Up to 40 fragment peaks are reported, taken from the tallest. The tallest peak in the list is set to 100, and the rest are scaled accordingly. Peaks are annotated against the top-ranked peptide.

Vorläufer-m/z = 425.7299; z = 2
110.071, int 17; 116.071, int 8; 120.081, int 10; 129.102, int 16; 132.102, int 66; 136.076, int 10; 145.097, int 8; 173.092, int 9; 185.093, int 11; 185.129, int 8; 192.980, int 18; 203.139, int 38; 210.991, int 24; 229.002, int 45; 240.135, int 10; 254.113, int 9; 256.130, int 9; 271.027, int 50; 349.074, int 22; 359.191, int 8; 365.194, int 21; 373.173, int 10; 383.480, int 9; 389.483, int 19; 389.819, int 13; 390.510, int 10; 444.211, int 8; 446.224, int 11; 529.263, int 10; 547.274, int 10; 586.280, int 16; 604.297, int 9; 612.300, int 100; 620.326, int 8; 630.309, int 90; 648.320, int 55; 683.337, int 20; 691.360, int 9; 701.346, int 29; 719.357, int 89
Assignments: 132.102 (y1), 145.097 (internal TA-CO), 173.092 (internal TA), 185.129 (y2-H2O), 203.139 (y2), 240.135 (b2-H2O), 359.191 (b3), 446.224 (b4), 529.263 (b5-H2O), 547.274 (b5), 620.326 (a6), 630.309 (b6-H2O), 648.320 (b6), 691.360 (a7), 701.346 (b7-H2O), 719.357 (b7)
Putative peptide: KETSTTAL - high
Molecular formula: C35H63N9O15
Calculated mass: 849.4444 Da
Mass error: +1.0 ppm
Bonds covered: 5 of 7
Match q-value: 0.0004
Protein's organism: Homo sapiens
Observed mass: 849.445 Da

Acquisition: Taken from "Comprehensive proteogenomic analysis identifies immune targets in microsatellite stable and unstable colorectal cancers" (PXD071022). The origin of the sample is Homo sapiens. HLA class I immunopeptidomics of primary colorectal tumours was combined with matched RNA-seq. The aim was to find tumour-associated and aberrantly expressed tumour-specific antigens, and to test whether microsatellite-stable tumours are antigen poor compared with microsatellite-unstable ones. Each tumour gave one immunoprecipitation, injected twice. Conditions of this sample: material: primary tumor tissue (large intestine); clinical group: colorectal adenocarcinoma; extract: HLA class I peptides (W6/32 immunoprecipitation). Digestion protocol: none (no protease). Data acquired on Orbitrap Ascend.